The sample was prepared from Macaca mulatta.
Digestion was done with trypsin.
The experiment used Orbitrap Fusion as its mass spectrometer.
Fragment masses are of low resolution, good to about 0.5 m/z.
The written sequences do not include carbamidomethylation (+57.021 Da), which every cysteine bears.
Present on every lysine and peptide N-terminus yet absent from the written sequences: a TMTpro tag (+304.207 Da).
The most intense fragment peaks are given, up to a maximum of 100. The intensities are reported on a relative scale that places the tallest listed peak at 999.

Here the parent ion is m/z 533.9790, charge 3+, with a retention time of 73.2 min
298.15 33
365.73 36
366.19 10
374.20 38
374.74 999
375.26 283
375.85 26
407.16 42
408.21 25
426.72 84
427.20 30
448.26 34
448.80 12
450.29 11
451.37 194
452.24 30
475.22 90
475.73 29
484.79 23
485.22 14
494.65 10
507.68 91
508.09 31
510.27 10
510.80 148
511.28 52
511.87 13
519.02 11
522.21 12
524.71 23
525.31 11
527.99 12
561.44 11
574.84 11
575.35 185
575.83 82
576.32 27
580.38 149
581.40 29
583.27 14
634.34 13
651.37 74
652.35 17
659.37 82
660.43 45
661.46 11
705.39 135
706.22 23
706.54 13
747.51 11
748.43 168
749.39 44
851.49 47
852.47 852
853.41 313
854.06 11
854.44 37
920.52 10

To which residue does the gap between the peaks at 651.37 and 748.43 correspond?
The residue matching the gap of 97.06 is proline (P), residue mass 97.05.

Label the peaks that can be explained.
451.37 -> y1+ +K, 580.38 -> y2+ +E, 651.37 -> y3+ +A, 748.43 -> y4+ +P, 374.74 -> y4++, 448.26 -> y5++ +F, 705.39 -> b4+, 852.47 -> b5+ +F, 426.72 -> b5++, 510.80 -> b7++ +PA, 575.35 -> b8++ +E, 365.73 -> y4-H2O++, 452.24 -> y1+ iso1, 581.40 -> y2+ iso1, 652.35 -> y3+ iso1, 706.22 -> b4+ iso1, 749.39 -> y4+ iso1, 853.41 -> b5+ iso1

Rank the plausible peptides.
TLDAFPAEK
Confidence: near certain, 98%
Other candidates: nothing close

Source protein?
Serine/threonine-protein phosphatase CPPED1 (CPPED1, H9FWQ7), residues 17 to 25; it is shared, with other genes numbering 1.

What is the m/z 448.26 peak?
The annotation at m/z 448.26 is y5++, which stands for the last 5 residues (FPAEK), charge 2+.